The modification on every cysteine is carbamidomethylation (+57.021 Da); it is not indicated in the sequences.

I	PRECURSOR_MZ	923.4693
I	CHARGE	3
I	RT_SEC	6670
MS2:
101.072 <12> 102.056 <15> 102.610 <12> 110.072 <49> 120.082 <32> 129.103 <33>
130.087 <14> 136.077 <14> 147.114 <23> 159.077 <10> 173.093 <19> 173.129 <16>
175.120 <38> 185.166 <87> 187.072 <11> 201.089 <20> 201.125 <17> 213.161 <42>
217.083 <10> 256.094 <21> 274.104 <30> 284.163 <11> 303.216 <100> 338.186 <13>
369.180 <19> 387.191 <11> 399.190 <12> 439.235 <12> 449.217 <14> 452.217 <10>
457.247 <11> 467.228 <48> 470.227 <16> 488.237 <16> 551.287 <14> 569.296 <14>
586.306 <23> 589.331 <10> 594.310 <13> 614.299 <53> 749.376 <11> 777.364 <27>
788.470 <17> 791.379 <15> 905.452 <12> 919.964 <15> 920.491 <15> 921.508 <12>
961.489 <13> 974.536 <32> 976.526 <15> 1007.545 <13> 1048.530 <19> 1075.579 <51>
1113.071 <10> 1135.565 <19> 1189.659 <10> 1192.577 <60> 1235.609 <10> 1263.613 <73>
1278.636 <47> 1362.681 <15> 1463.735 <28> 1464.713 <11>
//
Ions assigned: y(1) +R at 175.120, y(2) +K at 303.216, y(7) at 788.470, y(9) +GE at 974.536, y(10) +T at 1075.579, y(17)++ at 919.964, y(18)++ +L at 976.526, y(20)++ +CL at 1113.071, y(23)++ +SED at 1278.636, b(2) +IV at 213.161, a(2) at 185.166, internal-GES-H2O at 256.094, internal-GES at 274.104, internal-GESL at 387.191, immonium Q at 101.072, immonium E at 102.056
Candidate sequences:
- IVSEDCLLQVDQSAITGESLAVDKR and a sodium ion in place of a proton (+21.982 Da), position not fixed by the fragments | weak, 40%
Neutral mass: 2767.386 Da

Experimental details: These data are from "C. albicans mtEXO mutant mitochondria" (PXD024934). organism=Candida albicans. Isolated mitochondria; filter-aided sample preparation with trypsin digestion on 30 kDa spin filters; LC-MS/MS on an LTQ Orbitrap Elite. Recorded for this sample: material: isolated mitochondria; extract: FASP trypsin digest. Digestion enzyme: trypsin. Run on LTQ Orbitrap Elite, fragmented with HCD.